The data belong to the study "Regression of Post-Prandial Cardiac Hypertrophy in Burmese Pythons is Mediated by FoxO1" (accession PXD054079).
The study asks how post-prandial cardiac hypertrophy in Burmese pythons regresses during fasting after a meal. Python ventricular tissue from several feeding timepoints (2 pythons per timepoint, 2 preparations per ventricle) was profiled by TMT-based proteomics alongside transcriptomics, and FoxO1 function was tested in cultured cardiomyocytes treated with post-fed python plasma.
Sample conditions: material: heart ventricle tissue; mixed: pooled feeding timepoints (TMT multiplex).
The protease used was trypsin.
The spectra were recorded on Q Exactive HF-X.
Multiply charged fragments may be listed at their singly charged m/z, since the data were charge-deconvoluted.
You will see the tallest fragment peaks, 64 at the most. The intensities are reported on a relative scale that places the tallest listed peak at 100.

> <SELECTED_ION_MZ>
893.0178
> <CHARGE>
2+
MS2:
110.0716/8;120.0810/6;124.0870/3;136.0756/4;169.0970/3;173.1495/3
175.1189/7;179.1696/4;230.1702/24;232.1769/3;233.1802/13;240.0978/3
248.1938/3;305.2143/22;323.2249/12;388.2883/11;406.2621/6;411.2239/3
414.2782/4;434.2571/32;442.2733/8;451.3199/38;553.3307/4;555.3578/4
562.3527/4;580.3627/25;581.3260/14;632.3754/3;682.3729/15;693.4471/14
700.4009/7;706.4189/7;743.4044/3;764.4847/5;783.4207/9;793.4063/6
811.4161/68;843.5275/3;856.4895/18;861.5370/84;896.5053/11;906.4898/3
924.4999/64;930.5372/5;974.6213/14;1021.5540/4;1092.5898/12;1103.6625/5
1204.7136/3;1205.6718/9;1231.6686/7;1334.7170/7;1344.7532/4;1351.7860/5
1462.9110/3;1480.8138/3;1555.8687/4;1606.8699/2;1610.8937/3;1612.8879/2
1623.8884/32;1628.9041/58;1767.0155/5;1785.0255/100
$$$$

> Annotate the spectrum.
y1 +K(tmtpro) 451.3199, y2 +E 580.3627, y3 +I 693.4471, y4 +A 764.4847, y5 +P 861.5370, y6 +L 974.6213, y7 +E 1103.6625, y8 +T 1204.7136, y9 +F 1351.7860, b1 +(tmtpro)-E 434.2571, b2 +F 581.3260, b3 +T 682.3729, b4 +E 811.4161, b5 +L 924.4999, b6 +P 1021.5540, b7 +A 1092.5898, b8 +I 1205.6718, b9 +E 1334.7170, y2-H2O 562.3527, y5-H2O 843.5275, b4-H2O 793.4063, b5-H2O 906.4898, a1 406.2621, a2 553.3307, a4 783.4207, a5 896.5053, precursor 1785.0255, int PA 169.0970, int ELPA 411.2239, immonium F 120.0810, cleaved tag 305.2143

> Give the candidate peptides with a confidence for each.
1. (tmtpro)-EFTELPAIEK(tmtpro)	0.99

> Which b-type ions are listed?
b1, b2, b3, b4, b5, b6, b7, b8 and b9.

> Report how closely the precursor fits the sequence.
Calc. m/z 893.0181, error -0.4 ppm.

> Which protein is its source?
Collagen alpha-3(VI) chain isoform X1 (COL6A3, A0A9F5IM57), residues 1391 to 1400.

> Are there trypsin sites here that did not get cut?
None.